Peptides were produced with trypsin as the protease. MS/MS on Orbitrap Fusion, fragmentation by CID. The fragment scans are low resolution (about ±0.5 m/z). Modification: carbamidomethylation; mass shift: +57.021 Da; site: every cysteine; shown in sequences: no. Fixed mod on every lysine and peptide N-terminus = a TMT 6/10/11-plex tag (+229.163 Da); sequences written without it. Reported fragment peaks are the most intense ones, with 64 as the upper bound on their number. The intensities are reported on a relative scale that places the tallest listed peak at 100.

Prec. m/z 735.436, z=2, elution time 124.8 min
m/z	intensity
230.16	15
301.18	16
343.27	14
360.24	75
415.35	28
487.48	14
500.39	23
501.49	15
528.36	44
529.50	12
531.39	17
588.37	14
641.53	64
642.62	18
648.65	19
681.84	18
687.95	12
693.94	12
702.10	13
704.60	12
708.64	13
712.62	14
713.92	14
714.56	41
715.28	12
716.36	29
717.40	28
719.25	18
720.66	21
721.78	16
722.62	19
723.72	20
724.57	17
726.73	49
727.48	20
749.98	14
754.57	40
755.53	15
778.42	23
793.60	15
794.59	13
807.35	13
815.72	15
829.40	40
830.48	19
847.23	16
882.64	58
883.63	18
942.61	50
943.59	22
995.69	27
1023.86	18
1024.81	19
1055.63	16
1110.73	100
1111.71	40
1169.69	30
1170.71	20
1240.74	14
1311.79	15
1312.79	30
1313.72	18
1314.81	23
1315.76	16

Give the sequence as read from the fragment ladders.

A neutral mass of 1468.857 Da follows from the precursor at m/z 735.436 with charge 2+.

y ladder from the C-terminus, baseline water + proton = 19.018:
y 360.24: +341.22 = an unread stretch
y 588.37: +228.13 = a gap that could be D + L/I, or E + V, or M + P, or N + N
y 716.36: +127.99 = Q
y 829.40: +113.04 = L/I
y 942.61: +113.21 = L/I
y 1055.63: +113.02 = L/I
y 1169.69: +114.06 = N
MH+ exceeds the last y ion by 300.17, corresponding to A with the terminal +229.16

Stepping through the b ions from the N-terminus, beginning from a proton (1.007):
b1 301.18: +300.17 = A with the terminal +229.16
b2 415.35: +114.17 = N
b3 528.36: +113.01 = L/I
b4 641.53: +113.17 = L/I
b5 754.57: +113.04 = L/I
b6 882.64: +128.07 = Q
b7 995.69: +113.05 = L/I
b8 1110.73: +115.04 = D
Final b -> MH+ less water: 341.12 = an unread stretch

The steps fix ANLLLQLD<341.22>, where a mass stands for residues that they leave open. Any L could be I.

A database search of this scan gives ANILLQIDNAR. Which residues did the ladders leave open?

341.22 Da is NAR, whose residues add up to 341.181.
Peptide mass: 1468.856 Da (calculated).

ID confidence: confident, 99%
Fragment assignments:
| m/z | ion |
|---|---|
| 301.18 | b1 |
| 360.24 | y3 |
| 415.35 | b2 |
| 500.39 | a3 |
| 528.36 | b3 |
| 529.50 | b3 13C |
| 588.37 | y5 |
| 641.53 | b4 |
| 642.62 | b4 13C |
| 716.36 | y6 |
| 726.73 | prec-H2O++ |
| 754.57 | b5 |
| 755.53 | b5 13C |
| 829.40 | y7 |
| 830.48 | y7 13C |
| 882.64 | b6 |
| 883.63 | b6 13C |
| 942.61 | y8 |
| 943.59 | y8 13C |
| 995.69 | b7 |
| 1055.63 | y9 |
| 1110.73 | b8 |
| 1111.71 | b8 13C |
| 1169.69 | y10 |
| 1170.71 | y10 13C |